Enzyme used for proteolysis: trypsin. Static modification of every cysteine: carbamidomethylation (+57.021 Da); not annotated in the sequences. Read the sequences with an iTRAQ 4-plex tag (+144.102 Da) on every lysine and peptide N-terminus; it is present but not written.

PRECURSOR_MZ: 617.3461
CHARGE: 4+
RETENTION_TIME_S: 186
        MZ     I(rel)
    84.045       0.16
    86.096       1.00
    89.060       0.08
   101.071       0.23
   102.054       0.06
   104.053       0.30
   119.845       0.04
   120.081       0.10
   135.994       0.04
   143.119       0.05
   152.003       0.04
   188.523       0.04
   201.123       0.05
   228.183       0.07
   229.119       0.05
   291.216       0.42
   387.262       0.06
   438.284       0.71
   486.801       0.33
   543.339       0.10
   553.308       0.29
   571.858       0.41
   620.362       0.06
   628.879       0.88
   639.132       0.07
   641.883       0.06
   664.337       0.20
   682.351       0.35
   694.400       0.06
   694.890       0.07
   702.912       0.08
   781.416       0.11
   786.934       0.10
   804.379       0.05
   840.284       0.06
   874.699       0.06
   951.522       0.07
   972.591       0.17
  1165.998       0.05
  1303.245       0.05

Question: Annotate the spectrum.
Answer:
- 291.216: y1
- 438.284: y2
- 553.308: y3
- 682.351: y4
- 781.416: y5
- 951.522: y7
- 972.591: b6
- 486.801: b6^2+
- 543.339: b7^2+
- 571.858: b8^2+
- 628.879: b9^2+
- 694.400: b10^2+
- 786.934: b12^2+
- 664.337: y4-H2O
- 620.362: b9-NH3^2+
- 201.123: int VE-CO
- 229.119: int VE
- 84.045: imm(E-H2O)
- 86.096: imm(L/I)
- 101.071: imm(Q)
- 102.054: imm(E)
- 104.053: imm(M)
- 120.081: imm(F)

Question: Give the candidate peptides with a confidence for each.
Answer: LKLEAELGNMQGLVEDFK
How sure: 99%
Other possibilities: n/a

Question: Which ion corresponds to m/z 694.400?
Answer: You are looking at b10^2+ at m/z 694.400, which corresponds to the first 10 residues (LKLEAELGNM), charge 2+.